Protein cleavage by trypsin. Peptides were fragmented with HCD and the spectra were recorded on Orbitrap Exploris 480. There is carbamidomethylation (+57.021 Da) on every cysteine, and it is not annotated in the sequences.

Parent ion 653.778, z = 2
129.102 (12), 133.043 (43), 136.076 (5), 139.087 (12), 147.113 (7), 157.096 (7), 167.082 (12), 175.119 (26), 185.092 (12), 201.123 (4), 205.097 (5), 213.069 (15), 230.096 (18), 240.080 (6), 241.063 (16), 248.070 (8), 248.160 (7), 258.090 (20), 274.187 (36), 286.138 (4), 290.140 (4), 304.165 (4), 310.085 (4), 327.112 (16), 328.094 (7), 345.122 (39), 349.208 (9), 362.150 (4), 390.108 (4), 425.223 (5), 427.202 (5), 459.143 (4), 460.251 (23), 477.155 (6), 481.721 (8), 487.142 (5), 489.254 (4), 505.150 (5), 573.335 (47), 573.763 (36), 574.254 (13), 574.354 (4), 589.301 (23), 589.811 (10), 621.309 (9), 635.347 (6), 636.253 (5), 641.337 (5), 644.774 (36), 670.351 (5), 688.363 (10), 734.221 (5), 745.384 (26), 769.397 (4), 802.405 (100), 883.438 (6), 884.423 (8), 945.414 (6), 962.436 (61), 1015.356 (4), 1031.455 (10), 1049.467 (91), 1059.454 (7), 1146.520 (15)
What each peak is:
175.119,y1
274.187,y2
460.251,y4
573.335,y5
688.363,y6
745.384,y7
802.405,y8
962.436,y9
481.721,y9++
1049.467,y10
1146.520,y11
573.763,y11++
258.090,b2
345.122,b3
505.150,b4
734.221,b7
670.351,y6-H2O
945.414,y9-NH3
1031.455,y10-H2O
240.080,b2-H2O
327.112,b3-H2O
487.142,b4-H2O
1015.356,b10-H2O
133.043,a1
230.096,a2
477.155,a4
644.774,precursor-H2O++
157.096,PS-CO internal
167.082,PS-H2O internal
185.092,PS internal
248.070,SC internal
286.138,GDL internal
390.108,CGGD internal
Proposed peptides: {"CPSCGGDLGEVR": "99%"}
Formula: C50H83N17O20S2; Calculated mass: 1305.5442 Da; Matched intensity: 76%; Bond coverage: 10 of 11